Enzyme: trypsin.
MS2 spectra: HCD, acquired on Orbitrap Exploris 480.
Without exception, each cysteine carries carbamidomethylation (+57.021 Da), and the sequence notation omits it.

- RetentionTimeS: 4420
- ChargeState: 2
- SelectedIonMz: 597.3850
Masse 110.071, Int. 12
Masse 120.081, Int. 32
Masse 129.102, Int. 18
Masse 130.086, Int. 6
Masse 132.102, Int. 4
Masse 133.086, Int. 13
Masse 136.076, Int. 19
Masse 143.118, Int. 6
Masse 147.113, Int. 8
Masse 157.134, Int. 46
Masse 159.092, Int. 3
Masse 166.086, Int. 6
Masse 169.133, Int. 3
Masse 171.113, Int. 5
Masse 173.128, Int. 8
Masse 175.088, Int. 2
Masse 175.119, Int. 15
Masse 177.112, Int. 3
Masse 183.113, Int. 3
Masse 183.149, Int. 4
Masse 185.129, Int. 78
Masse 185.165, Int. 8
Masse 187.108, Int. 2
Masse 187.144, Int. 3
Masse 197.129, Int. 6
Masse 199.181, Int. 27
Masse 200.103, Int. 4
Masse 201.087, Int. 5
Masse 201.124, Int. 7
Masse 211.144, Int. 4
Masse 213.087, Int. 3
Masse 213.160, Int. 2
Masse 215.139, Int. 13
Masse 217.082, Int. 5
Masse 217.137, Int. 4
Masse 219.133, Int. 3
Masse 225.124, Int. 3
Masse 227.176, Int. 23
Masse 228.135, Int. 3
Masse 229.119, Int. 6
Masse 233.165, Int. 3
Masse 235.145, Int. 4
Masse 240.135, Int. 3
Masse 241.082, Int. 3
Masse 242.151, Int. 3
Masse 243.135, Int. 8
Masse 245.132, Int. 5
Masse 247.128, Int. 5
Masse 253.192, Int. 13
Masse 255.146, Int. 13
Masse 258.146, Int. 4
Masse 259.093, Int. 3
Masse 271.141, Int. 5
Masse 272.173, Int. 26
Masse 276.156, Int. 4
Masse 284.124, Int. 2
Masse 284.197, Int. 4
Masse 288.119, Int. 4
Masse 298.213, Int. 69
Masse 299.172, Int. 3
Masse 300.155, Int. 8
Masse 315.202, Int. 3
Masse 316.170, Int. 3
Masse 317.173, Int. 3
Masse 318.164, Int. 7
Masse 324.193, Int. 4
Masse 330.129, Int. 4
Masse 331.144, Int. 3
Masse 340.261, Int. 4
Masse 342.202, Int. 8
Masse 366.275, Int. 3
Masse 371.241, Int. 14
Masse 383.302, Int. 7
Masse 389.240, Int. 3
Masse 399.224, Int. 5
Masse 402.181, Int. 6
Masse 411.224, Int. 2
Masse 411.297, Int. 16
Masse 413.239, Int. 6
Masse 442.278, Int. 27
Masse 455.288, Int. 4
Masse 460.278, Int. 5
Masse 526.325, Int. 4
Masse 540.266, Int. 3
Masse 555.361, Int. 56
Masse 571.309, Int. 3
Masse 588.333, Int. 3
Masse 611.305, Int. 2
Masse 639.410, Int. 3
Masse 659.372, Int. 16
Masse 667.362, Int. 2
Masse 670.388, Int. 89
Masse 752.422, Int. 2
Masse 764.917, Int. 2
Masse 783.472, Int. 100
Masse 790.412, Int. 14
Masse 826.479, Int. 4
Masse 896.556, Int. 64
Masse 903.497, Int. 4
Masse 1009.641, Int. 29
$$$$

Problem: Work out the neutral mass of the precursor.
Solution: Using (m/z − 1.00728) × 2, the mass is 1192.755 Da.

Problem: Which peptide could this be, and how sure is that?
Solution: ALLLIDIAVPR
Estimated confidence: very high, 99%

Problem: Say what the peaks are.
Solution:
m/z 175.119: y_1
m/z 272.173: y_2
m/z 371.241: y_3
m/z 442.278: y_4
m/z 555.361: y_5
m/z 670.388: y_6
m/z 783.472: y_7
m/z 896.556: y_8
m/z 1009.641: y_9
m/z 185.129: b_2
m/z 298.213: b_3
m/z 411.297: b_4
m/z 639.410: b_6
m/z 255.146: y_2-NH3
m/z 157.134: a_2
m/z 383.302: a_4
m/z 143.118: internal AV-CO
m/z 169.133: internal VP-CO
m/z 171.113: internal AV
m/z 197.129: internal VP
m/z 199.181: internal LL-CO
m/z 201.124: internal ID-CO
m/z 227.176: internal LL
m/z 229.119: internal ID
m/z 284.197: internal IAV
m/z 300.155: internal DIA
m/z 340.261: internal LLL
m/z 399.224: internal DIAV
m/z 413.239: internal IDIA
m/z 455.288: internal LLID
Further peaks fit a co-eluting peptide: ELVSEAEEIMAQAIEK (3+), giving y_1 147.113, b_2 243.135, y_2 276.156, b_3 342.202, y_3 389.240, y_4 460.278, y_5 588.333, y_6 659.372, y_7 790.412, y_8 903.497